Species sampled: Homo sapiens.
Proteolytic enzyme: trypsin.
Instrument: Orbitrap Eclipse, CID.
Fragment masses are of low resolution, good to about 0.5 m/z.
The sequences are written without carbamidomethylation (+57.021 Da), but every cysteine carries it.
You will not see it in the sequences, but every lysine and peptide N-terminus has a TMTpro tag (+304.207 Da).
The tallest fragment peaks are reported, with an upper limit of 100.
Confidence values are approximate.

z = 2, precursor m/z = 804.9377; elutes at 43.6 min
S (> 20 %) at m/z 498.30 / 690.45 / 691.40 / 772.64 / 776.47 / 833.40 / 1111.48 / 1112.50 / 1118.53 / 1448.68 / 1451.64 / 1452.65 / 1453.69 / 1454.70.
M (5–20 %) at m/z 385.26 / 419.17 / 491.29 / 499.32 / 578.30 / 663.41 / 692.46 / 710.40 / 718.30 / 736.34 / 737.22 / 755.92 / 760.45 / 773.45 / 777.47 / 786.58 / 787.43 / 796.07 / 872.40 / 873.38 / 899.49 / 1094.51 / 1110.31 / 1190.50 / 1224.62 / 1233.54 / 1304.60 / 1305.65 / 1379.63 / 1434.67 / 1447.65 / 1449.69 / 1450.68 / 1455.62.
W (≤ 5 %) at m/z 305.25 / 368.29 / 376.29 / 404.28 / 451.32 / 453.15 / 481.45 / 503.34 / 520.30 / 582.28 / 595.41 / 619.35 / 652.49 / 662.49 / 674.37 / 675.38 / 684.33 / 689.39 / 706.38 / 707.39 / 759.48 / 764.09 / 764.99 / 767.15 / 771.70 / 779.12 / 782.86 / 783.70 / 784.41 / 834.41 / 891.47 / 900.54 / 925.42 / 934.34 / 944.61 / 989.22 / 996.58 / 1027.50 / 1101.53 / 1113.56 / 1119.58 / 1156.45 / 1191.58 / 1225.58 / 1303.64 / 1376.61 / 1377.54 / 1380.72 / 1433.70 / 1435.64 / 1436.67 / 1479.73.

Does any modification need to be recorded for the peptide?
No, none to report.

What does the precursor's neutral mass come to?
That works out to 1607.861 Da: (m/z − 1.00728) × 2.

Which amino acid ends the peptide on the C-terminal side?
Arginine, symbol R.

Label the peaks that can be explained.
y3+ +PIR	385.26
y4+ +I	498.30
y6+ +AD	684.33
y8+ +SQ	899.49
y9+ +Q	1027.50
y10+ +Y	1190.50
b1+ +N	419.17
b2+ +Y	582.28
b3+ +Q	710.40
b5+ +SQ	925.42
b6+ +A	996.58
b7+ +D	1111.48
b8+ +I	1224.62
b10+ +PI	1434.67
y5-H2O+	595.41
b7-NH3+	1094.51
b9-H2O+	1303.64
b9-NH3+	1304.60
precursor-H2O++	796.07
y4+ M+1	499.32
y8+ M+1	900.54
b7+ M+1	1112.50
y10+ M+1	1191.58
b8+ M+1	1225.58
b9-NH3+ M+1	1305.65
b10+ M+1	1435.64

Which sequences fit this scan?
NYQSQADIPIR
Certainty: very strong, 99%

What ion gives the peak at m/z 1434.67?
m/z 1434.67 is due to b10+, that is, the first 10 residues (NYQSQADIPI), charge 1+.

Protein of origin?
Zinc finger protein 638 (ZNF638, Q14966), residues 372 to 382.

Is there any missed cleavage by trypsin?
Missed cleavages: none.